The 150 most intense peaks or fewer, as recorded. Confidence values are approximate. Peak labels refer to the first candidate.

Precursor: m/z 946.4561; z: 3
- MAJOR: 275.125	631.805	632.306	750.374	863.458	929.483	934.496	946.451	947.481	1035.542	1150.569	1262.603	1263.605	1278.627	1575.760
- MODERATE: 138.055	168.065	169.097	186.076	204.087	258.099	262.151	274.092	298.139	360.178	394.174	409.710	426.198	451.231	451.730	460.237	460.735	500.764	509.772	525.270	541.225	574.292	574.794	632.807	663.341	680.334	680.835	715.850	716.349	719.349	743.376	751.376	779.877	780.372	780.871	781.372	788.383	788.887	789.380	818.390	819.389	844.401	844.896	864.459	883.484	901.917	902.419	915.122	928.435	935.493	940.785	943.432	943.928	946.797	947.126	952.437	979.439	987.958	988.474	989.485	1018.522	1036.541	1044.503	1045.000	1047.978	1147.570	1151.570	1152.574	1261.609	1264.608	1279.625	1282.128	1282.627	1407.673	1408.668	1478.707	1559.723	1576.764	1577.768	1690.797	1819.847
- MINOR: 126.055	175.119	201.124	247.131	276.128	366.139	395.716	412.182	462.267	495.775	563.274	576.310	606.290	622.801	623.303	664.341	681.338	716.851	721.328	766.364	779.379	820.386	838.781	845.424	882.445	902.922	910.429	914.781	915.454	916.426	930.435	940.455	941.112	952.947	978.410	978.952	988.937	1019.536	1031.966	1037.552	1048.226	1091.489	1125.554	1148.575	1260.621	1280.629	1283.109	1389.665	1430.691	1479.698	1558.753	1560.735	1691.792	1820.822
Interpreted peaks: y1 +R 175.119 | y2 +S 262.151 | y4 +SI 462.267 | y5 +N 576.310 | y6 +S 663.341 | y7 +S 750.374 | y8 +L 863.458 | y9 +A 934.496 | y10 +T 1035.542 | y11 +D 1150.569 | y12 +Q 1278.627 | y13 +E 1407.673 | y14 +A 1478.707 | y15 +P 1575.760 | y15++ 788.383 | y16 +D 1690.797 | y17 +E 1819.847 | y24++ 1282.128 | b2 +HH 275.125 | b3 +H 412.182 | b4 +I 525.270 | b6 +GH 719.349 | b6++ 360.178 | b7++ +V 409.710 | b8++ +T 460.237 | b9++ +V 509.772 | b10 +E 1147.570 | b10++ 574.292 | b11 +D 1262.603 | b11++ 631.805 | b12++ +P 680.334 | b13 +A 1430.691 | b13++ 715.850 | b14 +E 1559.723 | b14++ 780.372 | b15++ +Q 844.401 | b16++ +D 901.917 | b17++ +T 952.437 | b18++ +A 987.958 | b19++ +L 1044.503 | y12-H2O 1260.621 | y12-NH3 1261.609 | y13-H2O 1389.665 | y15-H2O++ 779.379 | y15-NH3++ 779.877 | b3-H2O 394.174 | b8-H2O++ 451.231 | b9-H2O++ 500.764 | b11-H2O++ 622.801 | b17-H2O++ 943.432 | b18-H2O++ 978.952 | b18-NH3++ 979.439 | a2 247.131 | parent-H2O+++ 940.455 | parent+++ 946.451 | internal PA 169.097 | internal VT 201.124 | internal PAE 298.139 | internal PAEQ 426.198 | internal PAEQD 541.225 | b2 M+1 276.128 | b8-H2O++ M+1 451.730 | b8++ M+1 460.735 | b10++ M+1 574.794 | b11-H2O++ M+1 623.303 | b11++ M+1 632.306 | b11++ M+2 632.807 | y6 M+1 664.341 | b12++ M+1 680.835 | b12++ M+2 681.338 | b13++ M+1 716.349 | b13++ M+2 716.851 | y7 M+1 751.376 | b14++ M+1 780.871 | b14++ M+2 781.372 | y15++ M+1 788.887 | b15++ M+1 844.896 | y8 M+1 864.459 | b16++ M+1 902.419 | b16++ M+2 902.922 | y9 M+1 935.493 | parent-H2O+++ M+1 940.785 | parent-H2O+++ M+2 941.112 | b17-H2O++ M+1 943.928 | y10 M+1 1036.541 | y10 M+2 1037.552 | b19++ M+1 1045.000 | b10 M+1 1148.575 | y11 M+1 1151.570 | y11 M+2 1152.574 | b11 M+1 1263.605 | b11 M+2 1264.608 | y12 M+1 1279.625 | y12 M+2 1280.629 | y24++ M+1 1282.627 | y13 M+1 1408.668 | b14 M+1 1560.735 | y15 M+1 1576.764 | y15 M+2 1577.768 | y16 M+1 1691.792
Top hit: HHHIGHVTVEDPAEQDTALSSNSISR
Certainty: near certain
Error: -0.8 ppm
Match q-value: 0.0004
Termini: one end was not made by the enzyme
Order not shown by the fragments: G5-H6, S23-I24

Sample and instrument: Sampled organism(s): Dicentrarchus labrax. Experimental condition: material: blood serum. Protein digestion was performed with trypsin. Instrument: Orbitrap Exploris 480.